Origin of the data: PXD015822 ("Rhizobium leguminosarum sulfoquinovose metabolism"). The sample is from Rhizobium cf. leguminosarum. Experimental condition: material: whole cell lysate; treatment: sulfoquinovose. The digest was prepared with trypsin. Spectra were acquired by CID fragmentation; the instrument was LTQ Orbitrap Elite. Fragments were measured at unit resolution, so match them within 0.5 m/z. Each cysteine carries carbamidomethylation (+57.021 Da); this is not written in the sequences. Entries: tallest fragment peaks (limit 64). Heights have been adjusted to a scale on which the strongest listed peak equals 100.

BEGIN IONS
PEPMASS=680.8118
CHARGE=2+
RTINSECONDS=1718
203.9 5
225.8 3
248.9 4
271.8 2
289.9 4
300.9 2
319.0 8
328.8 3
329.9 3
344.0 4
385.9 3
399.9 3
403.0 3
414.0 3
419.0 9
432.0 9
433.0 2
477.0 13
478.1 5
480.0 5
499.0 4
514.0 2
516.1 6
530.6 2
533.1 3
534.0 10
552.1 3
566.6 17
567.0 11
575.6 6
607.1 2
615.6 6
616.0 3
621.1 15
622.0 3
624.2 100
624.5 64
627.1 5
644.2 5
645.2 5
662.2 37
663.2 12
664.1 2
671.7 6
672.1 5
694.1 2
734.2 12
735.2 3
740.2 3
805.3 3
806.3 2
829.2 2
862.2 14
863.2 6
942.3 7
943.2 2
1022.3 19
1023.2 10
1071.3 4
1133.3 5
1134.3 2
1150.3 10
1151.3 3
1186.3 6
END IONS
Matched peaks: y11++ 624.2 | y9 1022.3 | y10-H2O++ 566.6 | y5 621.1 | y8 862.2 | y6 734.2 | y9 iso1 1023.2 | y4 534.0 | y10 1150.3 | y3 419.0 | y8++ 432.0 | b9 942.3 | precursor-H2O++ 671.7 | y8 iso1 863.2 | y4-H2O 516.1 | b11 1186.3 | y10++ 575.6 | b6 627.1 | y10-NH3 1133.3 | y2 289.9 | b10 1071.3 | b4 499.0 | y7 805.3 | y10 iso1 1151.3 | b7 740.2 | y7++ 403.0 | y6 iso1 735.2 | y5 iso1 622.0 | y10-NH3 iso1 1134.3 | y7 iso1 806.3 | b9 iso1 943.2
Ranked matches:
1. IPQCGALSDEDR (0.99)
PTMs: only the fixed ones
Formula: C54H89N17O22S
Intensity explained: 57%
Observed mass: 1359.609 Da